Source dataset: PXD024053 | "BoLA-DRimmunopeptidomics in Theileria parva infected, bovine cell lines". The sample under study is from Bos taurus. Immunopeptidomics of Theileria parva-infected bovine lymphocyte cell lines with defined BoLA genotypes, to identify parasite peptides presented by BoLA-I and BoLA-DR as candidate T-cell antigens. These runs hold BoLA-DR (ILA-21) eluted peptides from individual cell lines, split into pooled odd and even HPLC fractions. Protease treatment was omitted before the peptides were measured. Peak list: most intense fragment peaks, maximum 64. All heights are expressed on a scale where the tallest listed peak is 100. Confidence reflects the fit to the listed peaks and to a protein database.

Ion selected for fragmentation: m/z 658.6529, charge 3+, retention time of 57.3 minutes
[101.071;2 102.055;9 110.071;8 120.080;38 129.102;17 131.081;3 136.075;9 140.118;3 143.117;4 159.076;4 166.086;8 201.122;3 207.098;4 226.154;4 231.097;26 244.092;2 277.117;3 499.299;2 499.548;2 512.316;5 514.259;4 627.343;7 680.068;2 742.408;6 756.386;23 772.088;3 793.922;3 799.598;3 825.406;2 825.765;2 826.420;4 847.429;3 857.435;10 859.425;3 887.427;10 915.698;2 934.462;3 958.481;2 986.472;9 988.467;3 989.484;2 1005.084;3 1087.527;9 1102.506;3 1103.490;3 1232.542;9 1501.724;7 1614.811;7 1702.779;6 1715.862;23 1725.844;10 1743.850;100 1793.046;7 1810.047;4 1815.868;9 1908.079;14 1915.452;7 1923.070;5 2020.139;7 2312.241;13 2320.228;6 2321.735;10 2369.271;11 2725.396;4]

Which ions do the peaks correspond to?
[(102.055, "imm(E)"), (120.080, "b2-NH3^2"), (231.097, "y2"), (512.316, "int IRLE"), (514.259, "b4"), (627.343, "b5"), (742.408, "y6"), (756.386, "b6"), (857.435, "y7"), (887.427, "b7"), (986.472, "y8"), (988.467, "b8"), (1087.527, "y9"), (1232.542, "b10"), (1501.724, "b12"), (1614.811, "b13"), (1715.862, "a14"), (1725.844, "b14-H2O"), (1743.850, "b14")]

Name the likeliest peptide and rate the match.
RVEELEMTEDIRLEPD 99%

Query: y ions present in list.
y2, y6, y7, y8 and y9.